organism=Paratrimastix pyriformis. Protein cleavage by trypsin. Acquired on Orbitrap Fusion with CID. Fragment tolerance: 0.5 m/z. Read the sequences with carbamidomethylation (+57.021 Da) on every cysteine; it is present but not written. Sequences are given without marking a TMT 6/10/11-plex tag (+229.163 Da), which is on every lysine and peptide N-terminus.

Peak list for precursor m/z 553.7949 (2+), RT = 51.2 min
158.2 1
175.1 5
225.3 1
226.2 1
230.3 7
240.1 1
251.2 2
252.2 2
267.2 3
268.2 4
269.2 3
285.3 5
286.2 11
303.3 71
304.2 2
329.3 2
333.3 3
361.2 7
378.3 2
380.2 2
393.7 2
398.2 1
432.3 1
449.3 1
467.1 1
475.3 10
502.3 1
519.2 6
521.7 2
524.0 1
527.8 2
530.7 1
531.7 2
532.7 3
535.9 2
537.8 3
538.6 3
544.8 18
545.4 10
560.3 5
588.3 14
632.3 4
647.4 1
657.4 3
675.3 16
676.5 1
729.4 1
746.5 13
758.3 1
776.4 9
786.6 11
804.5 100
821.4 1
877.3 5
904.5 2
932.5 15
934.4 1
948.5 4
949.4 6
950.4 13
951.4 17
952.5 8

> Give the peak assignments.
y1 +R 175.1, y2 +Q 303.3, y4 +SE 519.2, y5 +I 632.3, y6 +N 746.5, b1 +M 361.2, b2 +N 475.3, b3 +I 588.3, b4 +S 675.3, b5 +E 804.5, b6 +Q 932.5, y2-NH3 286.2, b4-H2O 657.4, b5-H2O 786.6, a1 333.3, a3 560.3, a5 776.4, precursor-H2O^2+ 544.8

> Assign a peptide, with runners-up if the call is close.
MNISEQR, secure